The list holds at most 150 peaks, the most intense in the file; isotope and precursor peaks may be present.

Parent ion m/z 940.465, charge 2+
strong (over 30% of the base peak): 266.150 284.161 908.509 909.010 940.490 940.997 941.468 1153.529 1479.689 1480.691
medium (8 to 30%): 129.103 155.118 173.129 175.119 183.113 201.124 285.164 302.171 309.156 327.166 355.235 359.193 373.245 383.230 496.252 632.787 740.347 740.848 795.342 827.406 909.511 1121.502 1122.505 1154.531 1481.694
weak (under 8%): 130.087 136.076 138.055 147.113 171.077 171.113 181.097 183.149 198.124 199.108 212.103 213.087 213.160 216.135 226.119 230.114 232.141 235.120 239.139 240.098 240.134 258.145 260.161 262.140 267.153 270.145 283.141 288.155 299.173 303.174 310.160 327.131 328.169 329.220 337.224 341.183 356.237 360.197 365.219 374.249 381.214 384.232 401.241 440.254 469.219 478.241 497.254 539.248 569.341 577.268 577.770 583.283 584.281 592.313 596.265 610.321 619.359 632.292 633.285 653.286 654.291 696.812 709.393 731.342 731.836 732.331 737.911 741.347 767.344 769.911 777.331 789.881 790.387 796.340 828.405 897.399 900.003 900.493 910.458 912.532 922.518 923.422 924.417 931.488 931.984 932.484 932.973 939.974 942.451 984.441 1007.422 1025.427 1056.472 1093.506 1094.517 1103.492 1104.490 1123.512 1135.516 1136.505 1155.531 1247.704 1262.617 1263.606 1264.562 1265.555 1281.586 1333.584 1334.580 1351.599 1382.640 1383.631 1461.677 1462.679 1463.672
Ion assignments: 129.103 y1-H2O | 130.087 y1-NH3 | 147.113 y1 | 171.113 internal-PT-CO | 173.129 a2 | 181.097 internal-PT-H2O | 183.113 b2-H2O | 198.124 internal-QP-CO | 199.108 internal-PT | 201.124 b2 | 212.103 internal-NP | 213.087 internal-PD | 226.119 internal-QP | 230.114 internal-TQ | 235.120 internal-HP | 262.140 y2 | 270.145 internal-STV-H2O | 284.161 b3-H2O | 285.164 b3-H2O 13C | 288.155 internal-STV | 302.171 b3 | 303.174 b3 13C | 309.156 internal-PTQ-H2O | 310.160 internal-PTQ-H2O 13C | 327.131 internal-PDN | 327.166 internal-PTQ | 328.169 internal-PTQ 13C | 341.183 y3-H2O | 359.193 y3 | 360.197 y3 13C | 373.245 a4 | 374.249 a4 13C | 383.230 b4-H2O | 384.232 b4-H2O 13C | 401.241 b4 | 469.219 internal-PFSH | 478.241 y4-H2O | 496.252 y4 | 497.254 y4 13C | 539.248 internal-PTQPD | 577.268 y10++ | 577.770 y10++ 13C | 583.283 y5 | 584.281 y5 13C | 632.292 y11-H2O++ | 632.787 y11-NH3++ | 633.285 y11-NH3++ 13C | 653.286 internal-PTQPDN | 654.291 internal-PTQPDN 13C | 709.393 b7-H2O | 731.342 y13-H2O++ | 731.836 y13-NH3++ | 732.331 y13-NH3++ 13C | 740.347 y13++ | 740.848 y13++ 13C | 741.347 y13++ 13C2 | 789.881 y14++ | 790.387 y14++ 13C | 827.406 y7 | 828.405 y7 13C | 1056.472 y9 | 1135.516 y10-H2O | 1136.505 y10-NH3 | 1153.529 y10 | 1154.531 y10 13C | 1155.531 y10 13C2 | 1264.562 y11-NH3 | 1265.555 y11-NH3 13C | 1281.586 y11 | 1382.640 y12 | 1383.631 y12 13C | 1461.677 y13-H2O | 1462.679 y13-H2O 13C | 1463.672 y13-H2O 13C2 | 1479.689 y13 | 1480.691 y13 13C | 1481.694 y13 13C2
Match: ISTVPTQPDNPFSHPDK (confidence 99%)
Theoretical neutral mass: 1878.9112 Da
Intensity explained: 58%
Bond coverage: 13 of 16
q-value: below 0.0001
Precursor neutral mass: 1878.915 Da
Order not fixed by the main ion series: I1-S2, D9-N10, P11-F12

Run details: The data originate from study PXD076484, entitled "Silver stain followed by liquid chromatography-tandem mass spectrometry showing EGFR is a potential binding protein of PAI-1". Sample organism: Homo sapiens. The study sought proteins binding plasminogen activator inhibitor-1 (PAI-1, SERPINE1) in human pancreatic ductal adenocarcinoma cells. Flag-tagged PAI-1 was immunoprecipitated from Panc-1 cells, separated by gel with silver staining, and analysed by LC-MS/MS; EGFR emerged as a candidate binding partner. Experimental condition: strain: Panc-1; material: pancreatic ductal adenocarcinoma cells; treatment: pull-down with bait Flag-PAI-1; extract: anti-Flag immunoprecipitate. The proteins underwent trypsin digestion. Note that the data were acquired on Q Exactive Plus with HCD fragmentation.